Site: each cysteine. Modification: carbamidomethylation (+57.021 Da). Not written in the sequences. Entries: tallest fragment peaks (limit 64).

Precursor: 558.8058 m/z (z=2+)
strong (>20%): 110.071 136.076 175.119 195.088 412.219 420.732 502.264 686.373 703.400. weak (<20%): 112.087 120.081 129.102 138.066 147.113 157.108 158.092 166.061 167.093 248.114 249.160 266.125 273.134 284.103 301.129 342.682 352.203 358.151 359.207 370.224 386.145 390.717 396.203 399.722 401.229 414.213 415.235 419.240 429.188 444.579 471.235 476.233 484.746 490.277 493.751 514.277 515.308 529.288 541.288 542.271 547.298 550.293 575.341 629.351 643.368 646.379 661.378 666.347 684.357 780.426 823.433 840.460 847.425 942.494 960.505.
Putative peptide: LYHGAPFRR
Probability correct: 0.99
Not ruled out: none
Modified residues: none | Elemental formula: C52H77N17O11 | Calculated mass: 1115.5988 Da | Bond coverage: 6 of 8 | Source protein: Guanidino acid hydrolase, mitochondrial (AGMAT, Q9BSE5) | Residues: 199-207
Peak labels: 175.12 y1 +R, 575.34 y4 +PFR, 646.38 y5 +A, 703.40 y6 +G, 352.20 y6(2+), 840.46 y7 +H, 420.73 y7(2+), 502.26 y8(2+) +Y, 414.21 b3 +LYH, 471.24 b4 +G, 542.27 b5 +A, 942.49 b8 +PFR, 157.11 y1-H2O, 158.09 y1-NH3, 629.35 y5-NH3, 686.37 y6-NH3, 823.43 y7-NH3, 412.22 y7-NH3(2+), 493.75 y8-NH3(2+), 396.20 b3-H2O, 249.16 a2, 514.28 a5, 550.29 prec-NH3(2+), 167.09 int(HG-CO), 195.09 int(HG), 266.13 int(HGA), 273.13 int(YH-CO), 301.13 int(YH), 358.15 int(YHG), 401.23 int(PFR), 429.19 int(YHGA), 110.07 imm. H, 112.09 imm. R-NH3, 120.08 imm. F, 136.08 imm. Y

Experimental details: The sample was prepared from Homo sapiens. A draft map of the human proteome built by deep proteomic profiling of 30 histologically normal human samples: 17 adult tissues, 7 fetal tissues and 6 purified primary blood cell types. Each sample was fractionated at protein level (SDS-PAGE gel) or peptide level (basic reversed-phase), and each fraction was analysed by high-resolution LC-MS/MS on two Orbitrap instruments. Experimental condition: clinical group: histologically normal; time: adult; material: kidney; extract: SDS-PAGE gel protein fractionation; method: gel fractionation, LTQ Orbitrap Velos; fraction: 16. Cleaved with trypsin. Fragmentation = HCD.